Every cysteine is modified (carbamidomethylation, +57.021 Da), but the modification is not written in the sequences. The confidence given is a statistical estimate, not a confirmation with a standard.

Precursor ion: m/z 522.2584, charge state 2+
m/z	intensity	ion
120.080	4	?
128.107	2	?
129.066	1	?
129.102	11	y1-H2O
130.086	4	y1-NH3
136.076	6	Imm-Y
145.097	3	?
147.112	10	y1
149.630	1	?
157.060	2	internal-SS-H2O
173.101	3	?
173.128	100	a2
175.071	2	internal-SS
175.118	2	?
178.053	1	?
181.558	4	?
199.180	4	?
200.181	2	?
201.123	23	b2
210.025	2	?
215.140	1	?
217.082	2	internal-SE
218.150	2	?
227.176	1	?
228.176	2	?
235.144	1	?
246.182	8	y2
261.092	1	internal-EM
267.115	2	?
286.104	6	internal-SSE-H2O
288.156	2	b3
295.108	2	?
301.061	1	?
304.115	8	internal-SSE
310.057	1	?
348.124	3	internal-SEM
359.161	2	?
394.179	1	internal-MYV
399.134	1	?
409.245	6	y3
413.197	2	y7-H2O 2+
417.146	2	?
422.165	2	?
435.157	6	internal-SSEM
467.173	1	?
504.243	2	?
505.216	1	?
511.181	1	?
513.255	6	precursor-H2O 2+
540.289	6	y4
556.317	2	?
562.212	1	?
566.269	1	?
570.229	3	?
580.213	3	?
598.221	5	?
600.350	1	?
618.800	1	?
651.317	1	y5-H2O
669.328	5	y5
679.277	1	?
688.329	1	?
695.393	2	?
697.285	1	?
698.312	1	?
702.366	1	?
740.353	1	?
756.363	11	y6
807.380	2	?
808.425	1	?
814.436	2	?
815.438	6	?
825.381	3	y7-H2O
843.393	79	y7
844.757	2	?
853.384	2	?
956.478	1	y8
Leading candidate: SLSSEMYVK (confidence 99%)
Mods: none | Calculated mass: 1042.5005 Da | Precursor error: +1.7 ppm | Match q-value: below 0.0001 | Protein's organism: Homo sapiens | Neutral mass: 1042.502 Da | Order not shown by the fragments: none

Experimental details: Sample source (organism): Homo sapiens. Digestion of the proteins employed trypsin. MS/MS on Orbitrap Eclipse, fragmentation by HCD.